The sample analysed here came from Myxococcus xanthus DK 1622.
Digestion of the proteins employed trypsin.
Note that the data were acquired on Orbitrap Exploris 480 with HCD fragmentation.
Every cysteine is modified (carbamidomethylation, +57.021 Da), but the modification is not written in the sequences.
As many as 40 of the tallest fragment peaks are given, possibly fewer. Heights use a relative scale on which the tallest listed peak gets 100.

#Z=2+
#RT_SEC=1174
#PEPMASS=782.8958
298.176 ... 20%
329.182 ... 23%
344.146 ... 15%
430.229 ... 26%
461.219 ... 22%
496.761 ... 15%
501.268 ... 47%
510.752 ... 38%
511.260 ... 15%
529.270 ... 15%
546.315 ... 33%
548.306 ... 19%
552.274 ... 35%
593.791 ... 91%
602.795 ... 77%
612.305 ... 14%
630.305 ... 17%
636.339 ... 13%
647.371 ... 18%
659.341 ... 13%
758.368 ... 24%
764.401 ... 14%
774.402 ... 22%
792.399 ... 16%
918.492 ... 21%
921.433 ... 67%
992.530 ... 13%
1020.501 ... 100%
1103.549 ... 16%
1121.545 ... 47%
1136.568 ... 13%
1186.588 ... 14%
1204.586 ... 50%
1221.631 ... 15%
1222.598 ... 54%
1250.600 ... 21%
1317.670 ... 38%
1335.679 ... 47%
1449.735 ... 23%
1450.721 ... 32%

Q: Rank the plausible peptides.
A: VEDGKTQYVTTINP
Confidence in the match: high
Next best: none

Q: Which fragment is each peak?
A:
1221.631 y11
344.146 b3 +VED
529.270 b5 +GK
630.305 b6 +T
758.368 b7 +Q
921.433 b8 +Y
461.219 b8++
1020.501 b9 +V
510.752 b9++
1121.545 b10 +T
1222.598 b11 +T
1335.679 b12 +I
1449.735 b13 +N
612.305 b6-H2O
1103.549 b10-H2O
552.274 b10-H2O++
1204.586 b11-H2O
602.795 b11-H2O++
1317.670 b12-H2O
659.341 b12-H2O++
501.268 a5
329.182 int. TIN
430.229 int. TTIN

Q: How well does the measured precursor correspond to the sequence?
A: The m/z calculates to 782.8963, so the error is -0.6 ppm.

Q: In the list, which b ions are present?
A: b3, b5, b6, b7, b8, b9, b10, b11, b12 and b13.